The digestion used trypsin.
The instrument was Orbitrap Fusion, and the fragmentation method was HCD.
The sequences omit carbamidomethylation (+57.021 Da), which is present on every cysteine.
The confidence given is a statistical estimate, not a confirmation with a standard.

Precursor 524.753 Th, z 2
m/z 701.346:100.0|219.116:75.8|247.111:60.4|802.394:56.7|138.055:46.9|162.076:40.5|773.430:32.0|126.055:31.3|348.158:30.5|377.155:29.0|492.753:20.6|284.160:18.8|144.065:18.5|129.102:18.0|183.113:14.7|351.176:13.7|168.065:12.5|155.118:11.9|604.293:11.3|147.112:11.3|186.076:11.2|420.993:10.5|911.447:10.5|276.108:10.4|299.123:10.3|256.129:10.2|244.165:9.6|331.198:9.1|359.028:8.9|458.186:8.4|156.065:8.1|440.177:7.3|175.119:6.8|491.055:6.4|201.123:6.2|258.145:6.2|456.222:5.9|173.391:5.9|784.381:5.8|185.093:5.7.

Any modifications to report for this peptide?
Yes. On the peptide: oxidation on M1.

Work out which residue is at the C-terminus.
Lysine, written K.

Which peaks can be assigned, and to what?
m/z 701.346: y7+
m/z 219.116: a2+
m/z 247.111: b2+
m/z 802.394: y8+
m/z 348.158: b3+
m/z 492.753: p-CH4SO++
m/z 284.160: b3-CH4SO+
m/z 129.102: y1-H2O+
m/z 183.113: b2-CH4SO+
m/z 351.176: y7++
m/z 604.293: y6+
m/z 147.112: y1+
m/z 256.129: int(TPG)
m/z 244.165: y2+
m/z 331.198: y3+
m/z 458.186: int(PGSES)
m/z 201.123: int(VT)
m/z 784.381: y8-H2O+
m/z 185.093: int(SP)

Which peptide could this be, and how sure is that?
M(+15.99)VTPGSESPK, 0.99

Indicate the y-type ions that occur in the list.
y1, y2, y3, y6, y7 and y8.

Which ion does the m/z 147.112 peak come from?
You are looking at y1+ at m/z 147.112, which corresponds to the last residue (K), charge 1+.

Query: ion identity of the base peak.
The peak at m/z 701.346 comes from y7+, that is, the last 7 residues (PGSESPK), charge 1+.

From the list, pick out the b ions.
b2 and b3.